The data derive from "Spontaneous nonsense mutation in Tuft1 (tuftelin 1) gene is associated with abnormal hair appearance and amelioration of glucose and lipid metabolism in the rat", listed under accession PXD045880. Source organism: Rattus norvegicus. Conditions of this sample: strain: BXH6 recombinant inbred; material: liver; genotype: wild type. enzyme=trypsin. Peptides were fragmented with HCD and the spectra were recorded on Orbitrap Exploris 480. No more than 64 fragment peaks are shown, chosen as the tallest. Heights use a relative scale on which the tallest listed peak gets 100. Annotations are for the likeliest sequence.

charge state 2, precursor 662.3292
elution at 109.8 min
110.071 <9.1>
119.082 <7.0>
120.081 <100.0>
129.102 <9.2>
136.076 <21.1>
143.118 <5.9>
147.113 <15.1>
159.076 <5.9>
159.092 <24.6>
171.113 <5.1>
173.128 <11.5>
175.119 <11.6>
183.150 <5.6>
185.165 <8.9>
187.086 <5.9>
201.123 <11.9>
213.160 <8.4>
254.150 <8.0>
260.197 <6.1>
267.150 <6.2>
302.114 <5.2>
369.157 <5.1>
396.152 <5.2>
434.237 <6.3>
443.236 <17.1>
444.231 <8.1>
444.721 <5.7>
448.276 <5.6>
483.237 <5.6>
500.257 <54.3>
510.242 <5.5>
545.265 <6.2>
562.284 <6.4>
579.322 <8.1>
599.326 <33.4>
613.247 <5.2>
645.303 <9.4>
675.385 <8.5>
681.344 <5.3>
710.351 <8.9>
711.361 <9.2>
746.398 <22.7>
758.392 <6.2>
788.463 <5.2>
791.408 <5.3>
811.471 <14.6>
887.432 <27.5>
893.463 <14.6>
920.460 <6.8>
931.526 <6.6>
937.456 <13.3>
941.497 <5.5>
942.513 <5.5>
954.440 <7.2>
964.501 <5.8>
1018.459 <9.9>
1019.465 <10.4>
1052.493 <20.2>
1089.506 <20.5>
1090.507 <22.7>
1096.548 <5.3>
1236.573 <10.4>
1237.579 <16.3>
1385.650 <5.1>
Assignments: 147.113 -> y1 +K, 434.237 -> y3 +TW, 675.385 -> y5 +LQ, 788.463 -> y6 +L, 937.456 -> y7 +C(mmts), 1052.493 -> y8 +D, 159.076 -> b2 +GT, 129.102 -> y1-H2O, 545.265 -> y4-NH3, 254.150 -> b3-H2O, 159.092 -> imm W
Interpretation: GTLDC(mmts)LLQTWK
Chance of being right: 0.90
Modified residues: methylthio (MMTS) blocking on C5 | Calculated monoisotopic mass: 1322.6363 Da | Error: +5.7 ppm | Intensity explained: 16% | Bond coverage: 7 of 10 | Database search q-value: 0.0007 | Protein match: Kidney mitochondrial carrier protein 1 (Slc25a30, Q5PQM9) | Protein's organism: Rattus norvegicus | Precursor neutral mass: 1322.644 Da | Residues the ladder does not order: G1-T2, L7-Q8, T9-W10